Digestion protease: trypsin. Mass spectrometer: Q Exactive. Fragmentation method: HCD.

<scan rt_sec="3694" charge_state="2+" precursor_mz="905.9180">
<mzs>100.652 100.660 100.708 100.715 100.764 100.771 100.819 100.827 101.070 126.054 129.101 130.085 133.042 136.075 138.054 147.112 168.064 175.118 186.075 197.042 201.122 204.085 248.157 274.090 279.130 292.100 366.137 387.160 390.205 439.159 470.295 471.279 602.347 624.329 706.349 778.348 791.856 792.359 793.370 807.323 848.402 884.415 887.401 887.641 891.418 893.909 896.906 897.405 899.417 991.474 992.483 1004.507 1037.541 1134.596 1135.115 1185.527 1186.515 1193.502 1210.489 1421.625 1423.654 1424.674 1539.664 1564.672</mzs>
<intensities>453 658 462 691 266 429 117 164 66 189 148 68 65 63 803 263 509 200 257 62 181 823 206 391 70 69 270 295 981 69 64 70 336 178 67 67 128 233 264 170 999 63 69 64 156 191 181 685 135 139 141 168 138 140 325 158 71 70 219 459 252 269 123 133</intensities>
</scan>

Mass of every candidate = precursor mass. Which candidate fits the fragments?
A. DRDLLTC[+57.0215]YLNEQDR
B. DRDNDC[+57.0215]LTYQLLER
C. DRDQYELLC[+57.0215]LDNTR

Answer C: DRDQYELLC[+57.0215]LDNTR. Series b and y, matched ions: 4 for A, 4 for B and 11 for C.

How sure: 0.99
Annotated peaks: Imm-Q at 101.070 | Imm-C(cam) at 133.042 | Imm-Y at 136.075 | y1 at 175.118 | b3 at 387.160 | y3 at 390.205 | y6 at 778.348 | b6 at 807.323 | y13++ at 848.402 | y7 at 891.418 | precursor-H2O++ at 896.906 | precursor-NH3++ at 897.405 | y8 at 1004.507 | b9 at 1193.502 | b11 at 1421.625 | y11 at 1424.674